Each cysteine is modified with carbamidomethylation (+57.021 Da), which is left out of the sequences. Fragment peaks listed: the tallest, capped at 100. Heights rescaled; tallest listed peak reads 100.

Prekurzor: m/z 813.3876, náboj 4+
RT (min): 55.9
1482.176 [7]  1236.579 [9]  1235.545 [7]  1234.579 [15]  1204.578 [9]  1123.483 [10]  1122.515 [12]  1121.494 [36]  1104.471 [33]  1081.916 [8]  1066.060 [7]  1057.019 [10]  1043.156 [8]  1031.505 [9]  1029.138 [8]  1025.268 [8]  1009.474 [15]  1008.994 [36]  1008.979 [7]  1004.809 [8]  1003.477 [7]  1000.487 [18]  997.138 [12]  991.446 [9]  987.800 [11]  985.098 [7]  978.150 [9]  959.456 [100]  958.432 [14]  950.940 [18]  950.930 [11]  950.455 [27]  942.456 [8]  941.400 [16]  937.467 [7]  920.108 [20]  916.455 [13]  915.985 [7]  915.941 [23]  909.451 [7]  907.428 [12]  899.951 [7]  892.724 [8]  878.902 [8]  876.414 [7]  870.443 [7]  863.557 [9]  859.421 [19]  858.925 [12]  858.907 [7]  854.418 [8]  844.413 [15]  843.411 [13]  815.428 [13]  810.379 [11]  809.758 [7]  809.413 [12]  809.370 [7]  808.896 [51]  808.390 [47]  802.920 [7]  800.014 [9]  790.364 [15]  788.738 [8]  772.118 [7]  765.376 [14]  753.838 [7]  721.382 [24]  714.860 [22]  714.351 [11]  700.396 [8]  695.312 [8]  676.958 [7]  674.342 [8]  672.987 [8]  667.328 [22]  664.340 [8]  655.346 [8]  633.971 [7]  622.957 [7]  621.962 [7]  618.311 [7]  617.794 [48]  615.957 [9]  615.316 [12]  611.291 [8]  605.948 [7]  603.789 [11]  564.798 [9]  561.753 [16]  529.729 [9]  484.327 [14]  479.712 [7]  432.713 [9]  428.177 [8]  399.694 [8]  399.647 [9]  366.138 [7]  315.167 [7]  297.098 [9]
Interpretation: LMQENNLDYIVSNTSTPDYFHLIEHEK
Chance of being right: 90%
PTMs: none; Chemical formula: C144H216N36O48S; Calculated monoisotopic mass: 3249.5288 Da; Explained intensity: 39%; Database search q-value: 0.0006; Source protein: D-aminoacyl-tRNA deacylase (NEF87_001857, A0ABY6HPZ4); Position in protein: 28-54; Taxon: Candidatus Lokiarchaeum; Observed mass: 3249.521 Da; Order not shown by the fragments: L1-L7, S15-T16, P17-L22, I23-K27
Explained peaks: y5 655.346; y17^3+ 672.987; y11^2+ 714.351; y13^2+ 808.390; precursor-H2O^4+ 808.896; b7 843.411; y14^2+ 858.907; y15-NH3^2+ 907.428; y15^2+ 915.941; b8-NH3 941.400; y16-H2O^2+ 950.455; y16-NH3^2+ 950.940; b8 958.432; y16^2+ 959.456; y17-NH3^2+ 1000.487; y17^2+ 1008.994; y18-NH3^2+ 1057.019; b9-NH3 1104.471; b9 1121.494; y20^2+ 1204.578; b10 1234.579

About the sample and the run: Sampled organism(s): Candidatus Lokiarchaeum ossiferum. The sample: material: formaldehyde-crosslinked cell lysate; treatment: IgG beads (control); extract: immunoprecipitation, on-bead digest. Proteolysis was carried out with trypsin. The data come from timsTOF HT.